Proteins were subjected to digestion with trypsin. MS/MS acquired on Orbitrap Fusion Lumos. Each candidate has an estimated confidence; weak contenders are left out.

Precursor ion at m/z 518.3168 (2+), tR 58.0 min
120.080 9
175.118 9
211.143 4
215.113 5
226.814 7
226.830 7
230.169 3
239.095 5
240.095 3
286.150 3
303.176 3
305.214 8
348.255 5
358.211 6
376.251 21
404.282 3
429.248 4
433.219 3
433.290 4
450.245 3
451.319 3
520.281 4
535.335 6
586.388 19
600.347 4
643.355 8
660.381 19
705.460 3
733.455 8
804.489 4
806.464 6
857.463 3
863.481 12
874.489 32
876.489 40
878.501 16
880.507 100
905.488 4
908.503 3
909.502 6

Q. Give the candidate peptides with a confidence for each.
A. [TMTpro]-APLFAGR [99%]

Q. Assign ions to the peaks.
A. y1 (175.118), y3 (303.176), y4 (450.245), y6 (660.381), b1 (376.251), b3 (586.388), b4 (733.455), b5 (804.489), y2-NH3 (215.113), y3-NH3 (286.150), y4-NH3 (433.219), y6-NH3 (643.355), a1 (348.255), a4 (705.460), internal PLF (358.211), internal PLFA (429.248), Imm-F (120.080), intact tag (305.214)

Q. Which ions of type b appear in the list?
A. b1, b3, b4 and b5.

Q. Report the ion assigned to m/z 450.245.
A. It is y4 at m/z 450.245: the last 4 residues (FAGR), charge 1+.

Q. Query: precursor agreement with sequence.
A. We calculate m/z 518.3172, so the error is -0.7 ppm.

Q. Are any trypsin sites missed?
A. None.